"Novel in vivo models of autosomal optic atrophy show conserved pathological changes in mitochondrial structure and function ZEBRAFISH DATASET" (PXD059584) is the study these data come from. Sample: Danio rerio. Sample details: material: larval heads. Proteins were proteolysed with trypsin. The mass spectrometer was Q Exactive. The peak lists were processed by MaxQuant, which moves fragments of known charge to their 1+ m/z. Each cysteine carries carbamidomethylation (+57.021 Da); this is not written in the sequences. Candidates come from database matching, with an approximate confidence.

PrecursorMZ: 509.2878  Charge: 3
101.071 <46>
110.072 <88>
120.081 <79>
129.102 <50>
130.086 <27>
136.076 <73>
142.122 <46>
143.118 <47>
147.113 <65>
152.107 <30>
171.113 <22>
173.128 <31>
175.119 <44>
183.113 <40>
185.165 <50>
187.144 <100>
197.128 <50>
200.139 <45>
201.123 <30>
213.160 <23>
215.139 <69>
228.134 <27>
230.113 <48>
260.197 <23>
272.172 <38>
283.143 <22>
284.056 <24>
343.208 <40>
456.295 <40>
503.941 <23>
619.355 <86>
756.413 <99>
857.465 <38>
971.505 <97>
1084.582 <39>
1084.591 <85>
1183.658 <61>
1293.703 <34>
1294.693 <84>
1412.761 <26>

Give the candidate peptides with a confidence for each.
LTQVLNTHYLAPR [very high, 99%]

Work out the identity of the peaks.
101.07 [Imm-Q], 110.07 [Imm-H], 136.08 [Imm-Y], 175.12 [y1], 185.17 [int(VL-28)], 187.14 [a2], 197.13 [b2-18], 200.14 [int(QV-28)], 213.16 [int(VL)], 215.14 [b2], 228.13 [int(QV)], 230.11 [int(TQ)], 272.17 [y2], 343.21 [y3], 456.30 [y4], 619.36 [y5], 756.41 [y6], 857.47 [y7], 971.51 [y8], 1084.59 [y9], 1183.66 [b10], 1293.70 [y11-18], 1294.69 [y11-17], 1412.76 [y12]

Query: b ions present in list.
b2 and b10.

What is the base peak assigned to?
The ion at m/z 187.144 is a2, corresponding to the first 2 residues (LT), charge 1+, minus CO.

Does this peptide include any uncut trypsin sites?
Zero.

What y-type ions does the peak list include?
y1, y2, y3, y4, y5, y6, y7, y8, y9 and y12.